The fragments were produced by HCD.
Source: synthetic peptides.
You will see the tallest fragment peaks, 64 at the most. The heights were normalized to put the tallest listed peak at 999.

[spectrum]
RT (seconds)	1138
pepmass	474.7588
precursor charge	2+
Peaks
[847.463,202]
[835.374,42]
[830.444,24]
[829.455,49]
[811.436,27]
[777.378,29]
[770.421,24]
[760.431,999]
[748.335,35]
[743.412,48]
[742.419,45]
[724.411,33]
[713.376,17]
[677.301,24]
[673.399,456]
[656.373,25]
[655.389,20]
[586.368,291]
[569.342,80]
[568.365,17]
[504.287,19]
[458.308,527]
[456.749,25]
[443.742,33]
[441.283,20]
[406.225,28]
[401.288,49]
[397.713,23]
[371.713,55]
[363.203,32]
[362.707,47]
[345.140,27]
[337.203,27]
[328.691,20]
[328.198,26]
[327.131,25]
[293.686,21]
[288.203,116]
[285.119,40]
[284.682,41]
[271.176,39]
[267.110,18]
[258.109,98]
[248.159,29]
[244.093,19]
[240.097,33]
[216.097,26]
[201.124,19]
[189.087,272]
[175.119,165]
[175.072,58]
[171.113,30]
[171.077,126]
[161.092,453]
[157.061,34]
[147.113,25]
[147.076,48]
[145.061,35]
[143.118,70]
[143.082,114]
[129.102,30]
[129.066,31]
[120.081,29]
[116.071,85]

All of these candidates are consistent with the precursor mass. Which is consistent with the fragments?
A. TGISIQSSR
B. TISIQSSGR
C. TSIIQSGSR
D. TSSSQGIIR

Answer: D (TSSSQGIIR).

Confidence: very strong
Annotated peaks: 143.118 -> int. GI-CO | 147.076 -> int. SS-CO | 157.061 -> int. SS-H2O | 161.092 -> a2 | 171.077 -> b2-H2O | 171.113 -> int. GI | 175.072 -> int. SS | 175.119 -> y1 | 189.087 -> b2 | 216.097 -> int. SQ | 258.109 -> b3-H2O | 271.176 -> y2-NH3 | 288.203 -> y2 | 293.686 -> y5 2+ | 328.198 -> y6-H2O 2+ | 328.691 -> y6-NH3 2+ | 337.203 -> y6 2+ | 345.140 -> b4-H2O | 371.713 -> y7-H2O 2+ | 401.288 -> y3 | 441.283 -> y4-NH3 | 458.308 -> y4 | 569.342 -> y5-NH3 | 586.368 -> y5 | 655.389 -> y6-H2O | 656.373 -> y6-NH3 | 673.399 -> y6 | 742.419 -> y7-H2O | 743.412 -> y7-NH3 | 760.431 -> y7 | 829.455 -> y8-H2O | 830.444 -> y8-NH3 | 847.463 -> y8